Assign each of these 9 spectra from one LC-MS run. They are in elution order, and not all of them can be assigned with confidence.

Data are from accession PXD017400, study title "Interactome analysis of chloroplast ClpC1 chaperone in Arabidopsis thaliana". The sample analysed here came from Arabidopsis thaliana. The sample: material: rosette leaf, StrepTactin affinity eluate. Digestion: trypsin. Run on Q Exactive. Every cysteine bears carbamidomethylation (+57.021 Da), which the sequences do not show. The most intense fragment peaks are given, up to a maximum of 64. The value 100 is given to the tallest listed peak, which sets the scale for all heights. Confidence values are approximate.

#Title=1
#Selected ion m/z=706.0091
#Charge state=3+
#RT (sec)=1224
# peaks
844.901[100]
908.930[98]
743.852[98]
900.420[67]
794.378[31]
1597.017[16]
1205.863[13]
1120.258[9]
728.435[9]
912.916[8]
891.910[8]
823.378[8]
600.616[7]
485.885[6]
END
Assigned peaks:
743.85 y13^2
794.38 y14^2
844.90 y15^2
908.93 y16^2
900.42 y16-NH3^2
Best candidate: IWQTTPANPEENETSSRR
Certainty: toss-up, 60%

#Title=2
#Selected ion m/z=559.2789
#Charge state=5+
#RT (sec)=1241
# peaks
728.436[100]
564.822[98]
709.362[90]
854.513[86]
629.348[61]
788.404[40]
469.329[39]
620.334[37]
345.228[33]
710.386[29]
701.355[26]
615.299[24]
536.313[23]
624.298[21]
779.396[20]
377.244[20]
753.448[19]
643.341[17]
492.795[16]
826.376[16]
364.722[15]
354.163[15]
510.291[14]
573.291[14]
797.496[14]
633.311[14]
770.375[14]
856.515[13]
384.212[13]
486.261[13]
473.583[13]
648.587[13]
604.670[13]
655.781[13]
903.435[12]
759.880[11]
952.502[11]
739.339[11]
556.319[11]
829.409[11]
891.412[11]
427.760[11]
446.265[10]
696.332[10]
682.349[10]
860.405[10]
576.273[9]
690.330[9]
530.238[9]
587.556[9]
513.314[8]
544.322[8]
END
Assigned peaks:
728.44 y7
364.72 y7^2
856.52 y8
492.80 y10^2
536.31 y11^2
564.82 y12^2
629.35 y13^2
709.36 y14^2
759.88 y15^2
788.40 y16^2
556.32 y12-NH3^2
620.33 y13-H2O^2
779.40 y16-H2O^2
354.16 b3-H2O
710.39 b6-H2O
952.50 b8-H2O
Best candidate: EIEISRLESCGTCEGSGAKPGTKPTK
Certainty: very likely, 90%
PTMs: only the fixed ones
Backbone bonds with an ion: 9 of 25

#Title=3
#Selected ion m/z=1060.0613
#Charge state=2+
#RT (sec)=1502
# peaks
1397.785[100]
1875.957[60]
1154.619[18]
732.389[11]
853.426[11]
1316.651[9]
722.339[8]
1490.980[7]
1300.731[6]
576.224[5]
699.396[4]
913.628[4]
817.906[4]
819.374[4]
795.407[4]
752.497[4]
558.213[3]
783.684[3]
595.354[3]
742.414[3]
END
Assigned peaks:
1300.73 y13
1397.79 y14
699.40 y14^2
722.34 b8
817.91 b17^2
853.43 b18^2
1875.96 b20
576.22 b7-H2O
Best candidate: TSSGSSSKPPSTIVFGNAAVPK
Certainty: very likely, 90%
PTMs: none
Backbone bonds with an ion: 5 of 21

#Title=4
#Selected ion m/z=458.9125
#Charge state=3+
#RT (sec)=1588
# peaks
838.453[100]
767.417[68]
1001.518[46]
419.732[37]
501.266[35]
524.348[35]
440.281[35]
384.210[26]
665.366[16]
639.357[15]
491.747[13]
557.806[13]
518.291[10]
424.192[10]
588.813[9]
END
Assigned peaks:
639.36 y5
767.42 y7
384.21 y7^2
838.45 y8
419.73 y8^2
1001.52 y9
501.27 y9^2
557.81 y10^2
424.19 int M(ox)LY
Best candidate: LM(ox)LYAGADHVLR
Certainty: very likely, 90%
PTMs: oxidation on M2
Backbone bonds with an ion: 5 of 11

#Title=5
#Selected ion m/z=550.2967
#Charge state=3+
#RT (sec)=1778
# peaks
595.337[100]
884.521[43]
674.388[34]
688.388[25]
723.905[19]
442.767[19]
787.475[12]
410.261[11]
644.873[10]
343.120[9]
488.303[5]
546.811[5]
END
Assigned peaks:
410.26 y6^2
546.81 y9^2
595.34 y10^2
644.87 y11^2
688.39 y12^2
723.91 y13^2
343.12 b4-H2O
Best candidate: DSASVPGTDIVLYRR
Certainty: very likely, 85%
PTMs: none
Backbone bonds with an ion: 6 of 14

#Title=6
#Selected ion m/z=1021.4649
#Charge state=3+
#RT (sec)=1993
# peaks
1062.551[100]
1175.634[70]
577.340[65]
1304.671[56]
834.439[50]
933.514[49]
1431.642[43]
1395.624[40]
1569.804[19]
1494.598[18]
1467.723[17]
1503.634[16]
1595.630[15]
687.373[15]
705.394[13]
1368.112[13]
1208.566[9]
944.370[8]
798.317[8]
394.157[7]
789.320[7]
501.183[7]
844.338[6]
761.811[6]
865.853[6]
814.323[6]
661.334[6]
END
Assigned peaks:
577.34 y5
705.39 y6
834.44 y7
933.51 y8
1062.55 y9
1175.63 y10
1304.67 y11
1467.72 y12
1431.64 y25^2
1494.60 b14
1595.63 b15
798.32 b15^2
944.37 b17^2
789.32 b15-H2O^2
Best candidate: AEAGGDGEEEEKYETYEIEVEQPYGLK
Certainty: very likely, 90%
PTMs: none
Backbone bonds with an ion: 10 of 26

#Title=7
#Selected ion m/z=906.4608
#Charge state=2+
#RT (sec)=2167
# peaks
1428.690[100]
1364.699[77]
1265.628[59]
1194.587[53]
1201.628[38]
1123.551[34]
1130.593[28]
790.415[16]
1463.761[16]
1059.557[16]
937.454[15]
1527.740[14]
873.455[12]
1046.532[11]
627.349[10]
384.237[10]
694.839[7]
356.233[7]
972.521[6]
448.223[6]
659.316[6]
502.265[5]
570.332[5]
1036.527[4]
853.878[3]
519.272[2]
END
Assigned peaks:
570.33 y4
627.35 y5
790.42 y6
937.45 y7
1036.53 y8
1123.55 y9
1194.59 y10
1265.63 y11
1428.69 y12
1527.74 y13
873.46 y7-CH4SO
972.52 y8-CH4SO
1059.56 y9-CH4SO
1130.59 y10-CH4SO
1201.63 y11-CH4SO
1364.70 y12-CH4SO
1463.76 y13-CH4SO
448.22 int GQVY
Best candidate: VGQVYAASVM(ox)YGYFLK
Certainty: near certain, 99%
PTMs: oxidation on M10
Backbone bonds with an ion: 10 of 15

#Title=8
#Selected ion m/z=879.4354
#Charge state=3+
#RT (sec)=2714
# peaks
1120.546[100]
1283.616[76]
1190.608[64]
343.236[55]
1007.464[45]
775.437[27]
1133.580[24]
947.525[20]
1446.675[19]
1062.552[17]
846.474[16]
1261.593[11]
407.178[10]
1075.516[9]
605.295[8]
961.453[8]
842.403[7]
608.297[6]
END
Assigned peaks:
343.24 y3
775.44 y7
846.47 y8
947.53 y9
1062.55 y10
1133.58 y11
1190.61 y12
1007.46 b8
1120.55 b9
1283.62 b10
1446.68 b11
Best candidate: FDHPYISFLYYGADTAGDFIPVK
Certainty: very likely, 90%
PTMs: none
Backbone bonds with an ion: 10 of 22

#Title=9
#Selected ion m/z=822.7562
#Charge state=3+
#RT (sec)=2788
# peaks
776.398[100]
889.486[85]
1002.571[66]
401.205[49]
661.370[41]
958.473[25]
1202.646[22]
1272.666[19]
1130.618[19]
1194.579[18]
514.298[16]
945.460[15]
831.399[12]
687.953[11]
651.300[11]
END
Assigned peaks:
514.30 y4
661.37 y5
776.40 y6
889.49 y7
1002.57 y8
1130.62 y9
Best candidate: GKPDPEM(ox)FIYAAQLLDFIPER
Certainty: very likely, 90%
PTMs: oxidation on M7
Backbone bonds with an ion: 6 of 20